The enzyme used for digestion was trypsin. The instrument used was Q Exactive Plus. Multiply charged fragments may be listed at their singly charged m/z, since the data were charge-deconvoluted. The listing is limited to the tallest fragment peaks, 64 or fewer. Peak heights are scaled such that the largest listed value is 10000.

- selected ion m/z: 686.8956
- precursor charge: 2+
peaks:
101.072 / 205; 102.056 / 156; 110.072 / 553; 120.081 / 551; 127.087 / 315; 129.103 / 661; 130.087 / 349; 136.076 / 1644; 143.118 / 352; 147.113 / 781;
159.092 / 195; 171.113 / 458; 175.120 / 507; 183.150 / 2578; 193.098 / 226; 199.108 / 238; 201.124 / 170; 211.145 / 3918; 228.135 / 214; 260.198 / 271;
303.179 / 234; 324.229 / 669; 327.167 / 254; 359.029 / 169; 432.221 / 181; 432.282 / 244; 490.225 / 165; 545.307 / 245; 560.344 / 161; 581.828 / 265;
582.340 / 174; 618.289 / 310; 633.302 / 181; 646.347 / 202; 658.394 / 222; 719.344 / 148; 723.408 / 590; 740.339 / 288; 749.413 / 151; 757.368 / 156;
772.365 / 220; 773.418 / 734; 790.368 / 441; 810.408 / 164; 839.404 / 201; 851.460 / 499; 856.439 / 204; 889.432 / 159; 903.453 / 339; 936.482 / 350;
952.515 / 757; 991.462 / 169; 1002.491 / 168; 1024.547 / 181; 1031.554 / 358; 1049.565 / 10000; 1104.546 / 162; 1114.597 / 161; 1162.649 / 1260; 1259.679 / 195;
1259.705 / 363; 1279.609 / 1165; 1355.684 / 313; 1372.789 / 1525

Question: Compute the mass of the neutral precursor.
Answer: In daltons, 1371.777, from (m/z − 1.00728) × 2.

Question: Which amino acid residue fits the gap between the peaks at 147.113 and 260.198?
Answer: For a gap of 113.085, the match is leucine or isoleucine (L/I), with residue mass 113.084.

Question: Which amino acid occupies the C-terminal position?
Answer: It is lysine (K).

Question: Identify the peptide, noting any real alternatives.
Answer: LPLPTQYQTAIK - very strong

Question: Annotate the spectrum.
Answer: imm Q at 101.072 | y1-H2O at 129.103 | y1-NH3 at 130.087 | imm Y at 136.076 | y1 at 147.113 | int. PT-CO at 171.113 | a2 at 183.150 | int. PT at 199.108 | b2 at 211.145 | y2 at 260.198 | b3 at 324.229 | int. PTQ at 327.167 | y4 at 432.282 | y5 at 560.344 | y10^2 at 581.828 | int. PTQYQ at 618.289 | y6 at 723.408 | y7 at 851.460 | y8 at 952.515 | b9-H2O at 1024.547 | y9-H2O at 1031.554 | y9 at 1049.565 | y10 at 1162.649 | y11 at 1259.705 | p at 1372.789

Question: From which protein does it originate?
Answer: RNA polymerase-associated protein RapA (rapA, A0A3R8Z3N8), residues 438 to 449.

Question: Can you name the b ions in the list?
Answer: b2 and b3.